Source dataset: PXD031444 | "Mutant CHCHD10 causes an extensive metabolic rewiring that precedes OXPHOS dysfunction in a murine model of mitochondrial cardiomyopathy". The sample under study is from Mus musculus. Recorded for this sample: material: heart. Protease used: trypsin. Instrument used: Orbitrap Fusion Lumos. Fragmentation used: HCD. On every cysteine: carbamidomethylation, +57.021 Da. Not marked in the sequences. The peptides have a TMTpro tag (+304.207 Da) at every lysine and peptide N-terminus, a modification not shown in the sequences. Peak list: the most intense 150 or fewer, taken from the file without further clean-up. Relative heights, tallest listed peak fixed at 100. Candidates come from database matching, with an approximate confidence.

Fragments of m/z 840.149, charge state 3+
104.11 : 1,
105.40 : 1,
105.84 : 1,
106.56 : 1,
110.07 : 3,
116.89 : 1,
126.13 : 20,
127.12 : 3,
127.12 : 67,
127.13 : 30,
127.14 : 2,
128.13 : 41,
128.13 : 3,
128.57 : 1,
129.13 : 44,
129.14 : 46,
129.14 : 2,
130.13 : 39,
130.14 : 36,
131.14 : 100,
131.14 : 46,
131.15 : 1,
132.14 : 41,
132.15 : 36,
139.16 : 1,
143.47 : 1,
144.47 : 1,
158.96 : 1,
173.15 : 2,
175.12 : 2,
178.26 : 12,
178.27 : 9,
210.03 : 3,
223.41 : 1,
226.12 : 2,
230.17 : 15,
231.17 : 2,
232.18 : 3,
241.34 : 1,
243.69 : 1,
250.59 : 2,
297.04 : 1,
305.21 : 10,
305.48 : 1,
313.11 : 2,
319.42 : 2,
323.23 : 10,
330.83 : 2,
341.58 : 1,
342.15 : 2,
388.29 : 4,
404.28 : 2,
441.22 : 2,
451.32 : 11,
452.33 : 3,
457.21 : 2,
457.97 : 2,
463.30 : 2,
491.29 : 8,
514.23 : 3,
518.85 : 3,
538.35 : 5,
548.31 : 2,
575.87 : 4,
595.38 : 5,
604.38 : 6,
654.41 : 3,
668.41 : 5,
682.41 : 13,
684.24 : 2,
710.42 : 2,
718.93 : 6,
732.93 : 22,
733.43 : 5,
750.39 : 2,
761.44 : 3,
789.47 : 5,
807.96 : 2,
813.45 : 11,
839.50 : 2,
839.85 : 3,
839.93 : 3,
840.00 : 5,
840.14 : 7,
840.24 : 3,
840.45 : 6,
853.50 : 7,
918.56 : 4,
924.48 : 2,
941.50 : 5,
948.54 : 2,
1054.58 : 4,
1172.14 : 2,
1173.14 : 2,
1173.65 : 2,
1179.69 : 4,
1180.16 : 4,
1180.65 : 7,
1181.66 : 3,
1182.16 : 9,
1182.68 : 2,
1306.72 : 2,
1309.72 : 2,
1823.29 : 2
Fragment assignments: 451.32 (y1), 538.35 (y2), 595.38 (y3), 682.41 (y4), 813.45 (y5), 941.50 (y6), 1054.58 (y7), 491.29 (b1), 604.38 (b2), 518.85 (b3(2+)), 575.87 (b4(2+)), 668.41 (b6(2+)), 732.93 (b7(2+)), 789.47 (b8(2+)), 853.50 (b9(2+)), 924.48 (y6-NH3), 463.30 (a1), 840.14 (prec(3+)), 305.21 (cleaved tag), 126.13 (reporter ion), 127.12 (reporter ion), 127.12 (reporter ion), 127.13 (reporter ion), 127.14 (reporter ion), 128.13 (reporter ion), 128.13 (reporter ion), 129.13 (reporter ion), 129.14 (reporter ion), 129.14 (reporter ion), 130.13 (reporter ion), 130.14 (reporter ion), 131.14 (reporter ion), 131.14 (reporter ion), 131.15 (reporter ion), 132.14 (reporter ion), 132.15 (reporter ion), 452.33 (y1 13C), 733.43 (b7(2+) 13C)
Best match: WLKNGQEIQMSGSK (confidence 99%)
Calculated mass: 2517.4195 Da | Share of listed intensity explained: 78% | Cleavages seen: 12 of 13 | From protein: Myosin-binding protein C, cardiac-type (Mybpc3, O70468) | Measured neutral mass: 2517.425 Da